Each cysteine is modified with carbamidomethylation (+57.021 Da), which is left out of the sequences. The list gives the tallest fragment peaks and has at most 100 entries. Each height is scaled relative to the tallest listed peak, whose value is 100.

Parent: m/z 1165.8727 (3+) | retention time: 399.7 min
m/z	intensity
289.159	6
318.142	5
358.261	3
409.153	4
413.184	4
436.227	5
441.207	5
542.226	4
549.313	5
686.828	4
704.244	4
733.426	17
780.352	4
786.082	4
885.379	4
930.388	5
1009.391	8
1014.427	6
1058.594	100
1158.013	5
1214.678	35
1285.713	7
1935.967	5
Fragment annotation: 289.16 (y3); 409.15 (b3); 436.23 (y4); 441.21 (int. PSQQ); 549.31 (y5); 733.43 (y7); 1009.39 (b8); 1058.59 (y10); 1214.68 (y12); 1285.71 (y13)
Potential peptides:
1) FCTPSQQCPIM(+15.99)DPEWESTAGVPIDAILFGGR (prob. 90%)
Modifications: oxidation on M11
Theoretical neutral mass: 3494.5945 Da
Mass error: +0.5 ppm
Share of listed intensity explained: 77%
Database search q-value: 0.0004
Neutral mass: 3494.596 Da

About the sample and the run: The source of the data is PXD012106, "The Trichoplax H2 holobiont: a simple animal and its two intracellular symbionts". The sample was obtained from Trichoplax sp. H2. The sample: material: whole animals. The proteins had been digested by trypsin. Acquired on Q Exactive with HCD.